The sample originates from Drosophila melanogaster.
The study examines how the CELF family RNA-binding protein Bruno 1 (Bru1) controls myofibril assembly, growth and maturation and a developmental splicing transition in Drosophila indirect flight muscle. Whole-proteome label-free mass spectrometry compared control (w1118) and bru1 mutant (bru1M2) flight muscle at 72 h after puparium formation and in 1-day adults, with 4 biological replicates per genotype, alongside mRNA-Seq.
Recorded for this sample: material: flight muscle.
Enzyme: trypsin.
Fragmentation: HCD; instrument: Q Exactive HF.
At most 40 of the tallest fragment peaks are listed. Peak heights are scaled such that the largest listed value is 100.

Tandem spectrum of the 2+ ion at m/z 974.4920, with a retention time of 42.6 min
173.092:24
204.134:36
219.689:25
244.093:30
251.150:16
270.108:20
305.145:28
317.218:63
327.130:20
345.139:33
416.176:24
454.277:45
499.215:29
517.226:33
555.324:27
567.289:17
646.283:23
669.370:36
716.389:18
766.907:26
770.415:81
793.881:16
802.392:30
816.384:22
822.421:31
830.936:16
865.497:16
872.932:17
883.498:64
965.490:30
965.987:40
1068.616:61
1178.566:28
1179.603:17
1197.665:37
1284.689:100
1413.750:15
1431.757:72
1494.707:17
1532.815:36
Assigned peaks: y2 = 204.134, y3 = 317.218, y4 = 454.277, y5 = 555.324, y6 = 669.370, y7 = 770.415, y8 = 883.498, y9 = 1068.616, y10 = 1197.665, y11 = 1284.689, y12 = 1431.757, y12^2+ = 716.389, y13 = 1532.815, y13^2+ = 766.907, y14^2+ = 830.936, b2 = 173.092, b4 = 416.176, b5 = 517.226, b10 = 1178.566, b13 = 1494.707, b14^2+ = 816.384, b15^2+ = 872.932, y8-H2O = 865.497, y12-H2O = 1413.750, y14-NH3^2+ = 822.421, b3-H2O = 270.108, b5-H2O = 499.215, b6-H2O = 646.283, precursor-H2O^2+ = 965.490, precursor-NH3^2+ = 965.987, internal DQ = 244.093, internal HL = 251.150, internal TDQ-H2O = 327.130, internal TDQ = 345.139
Candidate peptides:
1) ATDQTFSEK(cam)LTNTHLGK [90%]
PTMs: carbamidomethylation on K9; Calculated mass: 1946.9698 Da; Intensity explained: 90%; Order not shown by the fragments: A1-T2, G16-K17